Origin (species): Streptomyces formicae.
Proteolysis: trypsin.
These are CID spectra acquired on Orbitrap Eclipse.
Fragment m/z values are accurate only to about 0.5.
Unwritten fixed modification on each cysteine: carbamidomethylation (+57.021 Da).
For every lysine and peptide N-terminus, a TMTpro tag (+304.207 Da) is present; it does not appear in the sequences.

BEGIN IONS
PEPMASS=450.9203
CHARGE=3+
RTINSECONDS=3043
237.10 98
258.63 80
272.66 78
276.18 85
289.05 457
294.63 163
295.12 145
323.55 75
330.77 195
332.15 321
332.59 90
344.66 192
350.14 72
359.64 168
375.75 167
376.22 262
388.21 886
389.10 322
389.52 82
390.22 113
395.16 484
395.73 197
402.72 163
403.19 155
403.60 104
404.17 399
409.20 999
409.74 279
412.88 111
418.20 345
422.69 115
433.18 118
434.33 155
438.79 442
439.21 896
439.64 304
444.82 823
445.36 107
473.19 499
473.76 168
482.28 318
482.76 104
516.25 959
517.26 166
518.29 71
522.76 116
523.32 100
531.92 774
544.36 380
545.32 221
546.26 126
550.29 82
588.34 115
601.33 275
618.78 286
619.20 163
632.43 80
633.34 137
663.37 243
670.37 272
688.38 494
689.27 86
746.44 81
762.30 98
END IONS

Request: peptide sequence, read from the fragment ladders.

The precursor is at m/z 450.9203, its charge is 3+, and its neutral mass is 1349.739 Da.

y-ion ladder, read starting at the C-terminus, from H2O plus a proton (19.018):
y2 289.05: +270.03 = a gap consistent with N + R
y3 388.21: +99.16 = V
y4 516.25: +128.04 = Q
y5 663.37: +147.12 = F
Subtract the last y ion from the whole peptide (MH+): 687.38 = an unresolved gap

Here is the b series, read from the N-terminus and starting from a proton (1.007):
b1 376.22: +375.21 = A with the terminal +304.21
b3 544.36: +168.14 = a gap consistent with A + P
b4 601.33: +56.97 = G
b5 688.38: +87.05 = S

These singly charged ions give only part of the sequence: A[gap 168.14]GSFQV[gap 270.03].

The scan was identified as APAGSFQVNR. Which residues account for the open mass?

The gap of 168.14 is PA, calculated 168.090.
The gap of 270.03 is NR, calculated 270.144.
Total: 1349.738 Da calculated, 1349.739 Da from the precursor.

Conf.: secure, 99%
Labelled peaks: {"y4++": 258.63, "b3++": 272.66, "y2": 289.05, "y5++": 332.15, "b5++": 344.66, "y6++": 375.75, "b1": 376.22, "y3": 388.21, "y3 13C": 389.10, "y7++": 404.17, "b6-H2O++": 409.20, "b6++": 418.20, "b2 or b7-H2O++": 473.19, "b7++": 482.28, "y4": 516.25, "y4 13C": 517.26, "b8++": 531.92, "b3": 544.36, "b4": 601.33, "y5": 663.37, "b5-H2O": 670.37, "b5": 688.38, "b5 13C": 689.27}